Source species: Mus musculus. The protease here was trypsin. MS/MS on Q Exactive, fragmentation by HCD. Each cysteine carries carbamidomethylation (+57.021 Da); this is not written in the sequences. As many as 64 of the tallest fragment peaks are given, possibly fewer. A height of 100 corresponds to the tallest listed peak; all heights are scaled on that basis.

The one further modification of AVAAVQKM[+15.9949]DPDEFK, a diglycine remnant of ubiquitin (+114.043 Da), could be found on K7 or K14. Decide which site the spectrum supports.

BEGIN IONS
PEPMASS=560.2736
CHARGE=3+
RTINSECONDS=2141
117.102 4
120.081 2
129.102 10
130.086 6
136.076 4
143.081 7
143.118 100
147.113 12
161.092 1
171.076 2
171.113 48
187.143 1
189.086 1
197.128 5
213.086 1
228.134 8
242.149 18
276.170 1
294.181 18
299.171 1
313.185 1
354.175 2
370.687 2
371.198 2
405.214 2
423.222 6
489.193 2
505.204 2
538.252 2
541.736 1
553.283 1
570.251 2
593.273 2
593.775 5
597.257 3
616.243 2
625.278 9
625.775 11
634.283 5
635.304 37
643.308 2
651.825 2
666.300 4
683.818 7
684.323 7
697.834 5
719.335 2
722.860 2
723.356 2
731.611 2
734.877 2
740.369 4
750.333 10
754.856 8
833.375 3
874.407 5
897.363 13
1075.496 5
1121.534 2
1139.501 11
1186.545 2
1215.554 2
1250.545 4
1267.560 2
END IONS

It is K7, and not K14, that fits y2 at 294.181, y5 at 635.304 and y7 at 897.363. The modification resides on K7; written in full, AVAAVQK[+114.0429]M[+15.9949]DPDEFK.

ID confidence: 99%
Fragment ions: imm. F 120.081; y1-H2O 129.102; y1-NH3 130.086; internal AA 143.081; a2 143.118; y1 147.113; b2 171.113; internal DP 213.086; internal VQ 228.134; b3 242.149; y2-H2O 276.170; y2 294.181; internal AVQ 299.171; b4 313.185; y3-H2O 405.214; y3 423.222; internal PDEF 489.193; internal K[+114.0429]M[+15.9949]D 505.204; y4 538.252; y8++ 570.251; y9-H2O++ 625.278; y9-NH3++ 625.775; y9++ 634.283; y5 635.304; y10++ 683.818; b12-H2O++ 684.323; y11++ 719.335; y12-CH4SO++ 722.860; y12-CH4SO++ isotope 723.356; y6 750.333; y12++ 754.856; y7 897.363; y8-CH4SO 1075.496; y8 1139.501; y9-NH3 1250.545; y9 1267.560